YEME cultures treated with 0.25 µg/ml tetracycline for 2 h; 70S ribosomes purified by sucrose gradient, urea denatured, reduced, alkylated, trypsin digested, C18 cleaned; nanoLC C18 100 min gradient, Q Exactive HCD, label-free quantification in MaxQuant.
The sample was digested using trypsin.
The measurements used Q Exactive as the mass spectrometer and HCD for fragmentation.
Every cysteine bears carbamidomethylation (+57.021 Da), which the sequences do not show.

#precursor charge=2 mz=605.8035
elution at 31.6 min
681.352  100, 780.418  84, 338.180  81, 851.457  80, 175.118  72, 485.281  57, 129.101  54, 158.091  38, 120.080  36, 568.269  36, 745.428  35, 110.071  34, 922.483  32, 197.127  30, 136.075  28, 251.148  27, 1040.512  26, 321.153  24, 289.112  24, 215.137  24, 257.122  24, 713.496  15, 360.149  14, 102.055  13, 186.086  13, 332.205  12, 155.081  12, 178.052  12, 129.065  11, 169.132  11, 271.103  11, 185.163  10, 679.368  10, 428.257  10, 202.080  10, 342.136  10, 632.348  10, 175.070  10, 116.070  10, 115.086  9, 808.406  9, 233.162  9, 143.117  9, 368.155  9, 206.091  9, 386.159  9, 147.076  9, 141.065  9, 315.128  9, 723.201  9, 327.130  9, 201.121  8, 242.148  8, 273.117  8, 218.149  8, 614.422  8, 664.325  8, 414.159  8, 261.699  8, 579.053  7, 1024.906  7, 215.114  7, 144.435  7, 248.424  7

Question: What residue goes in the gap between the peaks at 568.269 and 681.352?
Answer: Observed 113.083, residue mass 113.084, matched to leucine or isoleucine (L/I).

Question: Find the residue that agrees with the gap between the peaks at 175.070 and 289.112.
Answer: Delta = 114.042; match: asparagine (N) (residue mass 114.043).

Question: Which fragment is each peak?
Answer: y1 (175.118); y2 (338.180); y4 (568.269); y5 (681.352); y6 (780.418); y7 (851.457); b2 (175.070); b3 (289.112); b4 (360.149); y1-NH3 (158.091); y2-NH3 (321.153); y5-NH3 (664.325); b3-H2O (271.103); b4-H2O (342.136); b5-NH3 (414.159); a2 (147.076); NA internal (186.086); LT-H2O internal (197.127); SN internal (202.080); LT internal (215.137); AAV internal (242.148); NAA internal (257.122); SNA internal (273.117); imm. E (102.055); imm. Y (136.075)

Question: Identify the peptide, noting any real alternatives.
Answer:
1) SSNAAVLTEYR: 99%